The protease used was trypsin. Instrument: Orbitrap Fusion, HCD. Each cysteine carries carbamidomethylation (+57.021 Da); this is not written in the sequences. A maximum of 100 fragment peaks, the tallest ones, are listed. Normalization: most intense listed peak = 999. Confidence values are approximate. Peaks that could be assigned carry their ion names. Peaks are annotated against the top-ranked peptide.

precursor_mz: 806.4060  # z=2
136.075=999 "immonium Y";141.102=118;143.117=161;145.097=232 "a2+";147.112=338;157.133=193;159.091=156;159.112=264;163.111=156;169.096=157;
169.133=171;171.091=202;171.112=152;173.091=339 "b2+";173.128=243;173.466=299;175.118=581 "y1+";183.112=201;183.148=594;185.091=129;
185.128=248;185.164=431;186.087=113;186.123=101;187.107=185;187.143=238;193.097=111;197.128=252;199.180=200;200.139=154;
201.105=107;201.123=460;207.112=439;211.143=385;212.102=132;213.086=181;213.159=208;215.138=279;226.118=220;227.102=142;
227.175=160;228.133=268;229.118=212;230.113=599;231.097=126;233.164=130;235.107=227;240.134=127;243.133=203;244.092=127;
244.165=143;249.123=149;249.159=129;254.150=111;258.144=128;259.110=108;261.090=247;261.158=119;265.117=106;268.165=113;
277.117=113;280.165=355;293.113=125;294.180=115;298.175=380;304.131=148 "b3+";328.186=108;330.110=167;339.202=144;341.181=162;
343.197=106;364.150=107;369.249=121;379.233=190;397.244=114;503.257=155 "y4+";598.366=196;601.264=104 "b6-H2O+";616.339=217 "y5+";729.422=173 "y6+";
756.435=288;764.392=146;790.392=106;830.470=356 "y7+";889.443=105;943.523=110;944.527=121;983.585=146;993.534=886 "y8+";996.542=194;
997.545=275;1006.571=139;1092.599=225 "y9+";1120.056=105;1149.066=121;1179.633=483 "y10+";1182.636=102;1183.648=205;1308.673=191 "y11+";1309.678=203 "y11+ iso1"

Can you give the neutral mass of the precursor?
1610.797 Da [(m/z − 1.00728) × 2].

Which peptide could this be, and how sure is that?
TAMESVYTLLNVDR [near certain, 99%]

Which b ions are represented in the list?
b2 and b3.